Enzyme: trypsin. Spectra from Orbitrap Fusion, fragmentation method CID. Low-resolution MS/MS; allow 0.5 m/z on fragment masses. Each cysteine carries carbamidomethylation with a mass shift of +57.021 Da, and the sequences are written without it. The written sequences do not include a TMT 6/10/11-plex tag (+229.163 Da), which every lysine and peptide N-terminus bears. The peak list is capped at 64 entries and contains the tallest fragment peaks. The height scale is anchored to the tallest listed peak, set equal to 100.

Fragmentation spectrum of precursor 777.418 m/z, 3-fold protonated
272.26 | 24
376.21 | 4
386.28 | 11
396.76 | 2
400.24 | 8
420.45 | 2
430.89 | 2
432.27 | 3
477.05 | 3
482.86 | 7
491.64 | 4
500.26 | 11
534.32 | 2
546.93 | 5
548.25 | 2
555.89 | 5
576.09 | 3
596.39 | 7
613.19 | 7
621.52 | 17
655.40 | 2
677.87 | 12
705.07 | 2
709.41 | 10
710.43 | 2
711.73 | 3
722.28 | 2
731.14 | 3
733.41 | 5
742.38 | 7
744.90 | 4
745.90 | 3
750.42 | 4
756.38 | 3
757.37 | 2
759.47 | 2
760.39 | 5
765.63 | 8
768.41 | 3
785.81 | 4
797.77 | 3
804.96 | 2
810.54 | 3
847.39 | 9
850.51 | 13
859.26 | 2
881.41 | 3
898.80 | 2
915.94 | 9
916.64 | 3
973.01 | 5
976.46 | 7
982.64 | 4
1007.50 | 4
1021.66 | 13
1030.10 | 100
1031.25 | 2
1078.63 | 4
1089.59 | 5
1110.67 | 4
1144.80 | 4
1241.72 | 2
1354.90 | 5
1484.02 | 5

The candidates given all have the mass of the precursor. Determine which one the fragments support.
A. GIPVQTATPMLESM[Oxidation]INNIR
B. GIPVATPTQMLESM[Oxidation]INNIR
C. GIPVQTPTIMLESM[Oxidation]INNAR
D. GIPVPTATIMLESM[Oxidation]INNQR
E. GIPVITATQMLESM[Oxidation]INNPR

E, namely GIPVITATQMLESM[Oxidation]INNPR. Matched fragment ions of the b and y series: 3 for A, 5 for B, 3 for C, 5 for D and 18 for E.

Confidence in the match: 99%
Peaks accounted for:
272.26	y(2)
386.28	y(3)
400.24	b(2)
500.26	y(4)
555.89	b(9)^2+
596.39	b(4)
621.52	b(10)^2+
677.87	b(11)^2+
709.41	b(5)
710.43	b(5) isotope
733.41	b(12)-H2O^2+
760.39	y(6)
810.54	b(6)
847.39	y(7)
850.51	b(14)-H2O^2+
915.94	b(15)^2+
973.01	b(16)^2+
976.46	y(8)
982.64	b(8)
1030.10	b(17)^2+
1078.63	b(18)^2+
1089.59	y(9)
1110.67	b(9)
1241.72	b(10)
1354.90	b(11)